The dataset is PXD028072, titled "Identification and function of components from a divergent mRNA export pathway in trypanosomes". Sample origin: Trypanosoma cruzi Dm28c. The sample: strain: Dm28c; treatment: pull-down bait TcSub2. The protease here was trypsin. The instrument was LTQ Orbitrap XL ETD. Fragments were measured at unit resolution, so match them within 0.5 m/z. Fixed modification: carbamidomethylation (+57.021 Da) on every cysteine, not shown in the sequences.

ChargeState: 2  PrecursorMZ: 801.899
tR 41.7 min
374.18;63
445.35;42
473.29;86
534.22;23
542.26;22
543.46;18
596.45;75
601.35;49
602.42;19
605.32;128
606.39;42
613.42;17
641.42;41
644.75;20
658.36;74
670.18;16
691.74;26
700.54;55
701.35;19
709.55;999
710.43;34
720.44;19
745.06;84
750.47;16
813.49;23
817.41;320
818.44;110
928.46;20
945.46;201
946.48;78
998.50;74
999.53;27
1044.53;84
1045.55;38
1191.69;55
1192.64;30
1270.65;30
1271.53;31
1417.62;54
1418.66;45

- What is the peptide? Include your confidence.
  NAPEFVKPDASNWK
Est. probability: 99%

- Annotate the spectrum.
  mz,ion
709.55,y12++
817.41,y7
945.46,y8
605.32,y5
818.44,y7 M+1
473.29,y8++
745.06,y13++
1044.53,y9
946.48,y8 M+1
596.45,y10++
998.50,b9
658.36,b6
700.54,y12-H2O++
1191.69,y10
1417.62,y12
1418.66,y12 M+1
606.39,y5 M+1
641.42,b6-NH3
1045.55,y9 M+1
1192.64,y10 M+1
1270.65,b12
999.53,b9 M+1
534.22,y4
542.26,b5-NH3
928.46,y8-NH3
720.44,y6

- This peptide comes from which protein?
  cAMP-dependent protein kinase catalytic subunit 2 (ECC02_001295, A0A7J6YFK8), residues 5 to 18; the same sequence is also encoded elsewhere (other genes: 1).